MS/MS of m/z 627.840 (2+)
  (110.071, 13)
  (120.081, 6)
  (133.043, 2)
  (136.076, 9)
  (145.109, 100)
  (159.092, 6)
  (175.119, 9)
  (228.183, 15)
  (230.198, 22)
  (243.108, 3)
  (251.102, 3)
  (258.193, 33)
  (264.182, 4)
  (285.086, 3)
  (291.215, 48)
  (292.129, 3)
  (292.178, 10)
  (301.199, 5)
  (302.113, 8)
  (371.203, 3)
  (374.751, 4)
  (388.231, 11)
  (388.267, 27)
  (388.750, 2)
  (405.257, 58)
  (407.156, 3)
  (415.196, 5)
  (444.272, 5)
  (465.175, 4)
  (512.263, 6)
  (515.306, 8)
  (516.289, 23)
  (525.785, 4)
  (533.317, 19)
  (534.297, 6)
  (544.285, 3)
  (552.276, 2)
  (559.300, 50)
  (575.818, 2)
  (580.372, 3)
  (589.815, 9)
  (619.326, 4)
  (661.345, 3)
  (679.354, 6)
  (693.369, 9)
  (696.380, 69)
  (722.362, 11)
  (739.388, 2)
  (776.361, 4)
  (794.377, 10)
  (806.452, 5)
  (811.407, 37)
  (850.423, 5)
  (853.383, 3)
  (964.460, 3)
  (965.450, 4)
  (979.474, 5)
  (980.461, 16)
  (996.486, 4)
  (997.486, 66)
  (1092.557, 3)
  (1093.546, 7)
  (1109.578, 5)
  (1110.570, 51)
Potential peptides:
1. (+144.10)-IWDYQNK(+144.10), probability 0.99
Formula: C53[13C]6H87N13[15N]2O15; Share of listed intensity explained: 72%; From protein: Coatomer subunit beta' (Copb2, O55029); Protein positions: 213-219; Organism: Mus musculus; Residues the ladder does not order: none
Assigned peaks:
| m/z | ion |
|---|---|
| 145.109 | tag ion |
| 696.380 | y4 |
| 997.486 | y6 |
| 405.257 | y2 |
| 559.300 | b3 |
| 291.215 | y1 |
| 811.407 | y5 |
| 258.193 | b1 |
| 516.289 | y3-17 |
| 230.198 | a1 |
| 533.317 | y3 |
| 980.461 | y6-17 |
| 388.231 | y2-17 |
| 722.362 | b4 |
| 794.377 | y5-17 |
| 136.076 | Imm-Y |
| 515.306 | y3-18 |
| 302.113 | internal WD |
| 679.354 | y4-17 |
| 159.092 | Imm-W |
| 979.474 | y6-18 |
| 850.423 | b5 |
| 444.272 | b2 |
| 619.326 | prec-17^2+ |
| 465.175 | internal WDY |
| 243.108 | internal QN |
| 407.156 | internal DYQ |
| 964.460 | b6 |
| 292.129 | internal YQ |

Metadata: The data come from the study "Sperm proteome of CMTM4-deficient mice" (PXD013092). Source organism: Mus musculus. Experimental condition: material: sperm; itraq mix: Cmtm4 knockout and wild type. Digestion protease: trypsin. Acquisition instrument: Q Exactive.